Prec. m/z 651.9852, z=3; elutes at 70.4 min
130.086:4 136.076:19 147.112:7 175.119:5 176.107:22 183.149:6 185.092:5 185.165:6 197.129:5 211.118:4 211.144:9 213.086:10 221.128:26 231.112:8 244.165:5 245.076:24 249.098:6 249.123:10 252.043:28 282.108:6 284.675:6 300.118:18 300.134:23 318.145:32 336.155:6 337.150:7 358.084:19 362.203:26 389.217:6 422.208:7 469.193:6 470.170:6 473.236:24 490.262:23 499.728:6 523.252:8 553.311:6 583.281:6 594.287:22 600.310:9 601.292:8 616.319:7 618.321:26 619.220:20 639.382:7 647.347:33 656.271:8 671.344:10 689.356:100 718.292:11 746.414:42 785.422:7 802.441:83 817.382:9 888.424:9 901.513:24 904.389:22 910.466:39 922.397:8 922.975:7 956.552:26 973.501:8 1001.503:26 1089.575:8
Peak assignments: y1 147.112, y3 362.203, y4 490.262, y5 618.321, y6 689.356, y7 802.441, y8 901.513, y10 1089.575, b2 249.123, b3 336.155, b9 922.397, y1-17 130.086, y4-17 473.236, y5-18 600.310, y5-17 601.292, y6-18 671.344, y7-17 785.422, b2-18 231.112, b3-18 318.145, b9-18 904.389, a2 221.128, int(PD-28) 185.092, int(VP) 197.129, int(PD) 213.086, int(PDS-18) 282.108, int(PDS) 300.118, int(PDSMGM) 619.220
Best match: FTSVPDSMGMVLAQQNTK
Certainty: 99%
Other candidates: n/a
Chemical formula: C83H136N22O28S2
Calculated monoisotopic mass: 1952.9336 Da
Precursor mass error: +0.1 ppm
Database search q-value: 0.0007
Order not fixed by the main ion series: F1-T2, V4-M8, N16-T17

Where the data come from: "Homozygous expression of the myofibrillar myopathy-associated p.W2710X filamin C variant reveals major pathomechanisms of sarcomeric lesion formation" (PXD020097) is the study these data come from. Species: Mus musculus. The enzyme used for digestion was trypsin. Source instrument: Q Exactive.